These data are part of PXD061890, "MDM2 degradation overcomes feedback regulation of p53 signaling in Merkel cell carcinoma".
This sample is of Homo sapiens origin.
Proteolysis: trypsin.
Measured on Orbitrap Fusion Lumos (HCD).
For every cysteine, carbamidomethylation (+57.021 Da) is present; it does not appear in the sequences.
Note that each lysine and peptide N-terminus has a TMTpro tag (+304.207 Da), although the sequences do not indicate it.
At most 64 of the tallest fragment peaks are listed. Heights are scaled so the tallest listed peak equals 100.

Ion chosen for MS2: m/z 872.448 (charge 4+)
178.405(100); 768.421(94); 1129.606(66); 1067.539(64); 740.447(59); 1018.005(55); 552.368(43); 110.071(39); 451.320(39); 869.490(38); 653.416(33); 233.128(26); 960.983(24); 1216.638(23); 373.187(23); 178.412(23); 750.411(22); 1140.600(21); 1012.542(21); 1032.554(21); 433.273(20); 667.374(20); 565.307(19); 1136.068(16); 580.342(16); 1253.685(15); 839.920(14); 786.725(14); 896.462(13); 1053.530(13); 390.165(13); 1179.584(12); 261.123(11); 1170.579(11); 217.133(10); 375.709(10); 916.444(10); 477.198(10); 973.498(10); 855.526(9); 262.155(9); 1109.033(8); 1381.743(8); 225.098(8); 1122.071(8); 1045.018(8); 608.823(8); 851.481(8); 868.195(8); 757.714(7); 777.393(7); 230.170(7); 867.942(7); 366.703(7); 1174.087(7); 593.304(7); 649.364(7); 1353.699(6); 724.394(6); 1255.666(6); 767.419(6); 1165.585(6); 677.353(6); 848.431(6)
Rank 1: QFSTPFQLQCHLENVHSPYESTTK
Reliability: 0.99
Alternative assignments: none
Mods: only the fixed ones | Elemental formula: C143[13C]14H238N36[15N]4O47S | Share of listed intensity explained: 81% | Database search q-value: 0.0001 | Organism: Homo sapiens | Measured neutral mass: 3485.763 Da
Fragment ions:
m/z 110.071: H immonium
m/z 225.098: internal HS
m/z 233.128: internal PY-CO
m/z 261.123: internal PY
m/z 373.187: internal PFQ
m/z 390.165: internal PYE
m/z 433.273: b1
m/z 451.320: y1
m/z 477.198: internal SPYE
m/z 552.368: y2
m/z 565.307: y7++
m/z 580.342: b2
m/z 608.823: y8++
m/z 649.364: b3-H2O
m/z 653.416: y3
m/z 667.374: b3
m/z 677.353: y9++
m/z 740.447: y4
m/z 750.411: b4-H2O
m/z 757.714: b16+++
m/z 768.421: b4
m/z 786.725: b17+++
m/z 839.920: b11++
m/z 848.431: y12++
m/z 851.481: y5-H2O
m/z 867.942: prec-H2O++++
m/z 868.195: prec-NH3++++
m/z 869.490: y5
m/z 896.462: b12++
m/z 916.444: b20+++
m/z 960.983: b13++
m/z 973.498: y14++
m/z 1012.542: b6
m/z 1018.005: b14++
m/z 1032.554: y6
m/z 1067.539: b15++
m/z 1109.033: y16-NH3++
m/z 1129.606: y7
m/z 1136.068: b16++
m/z 1140.600: b7
m/z 1170.579: b17-H2O++
m/z 1174.087: y17++
m/z 1179.584: b17++
m/z 1216.638: y8
m/z 1253.685: b8
m/z 1353.699: y9
m/z 1381.743: b9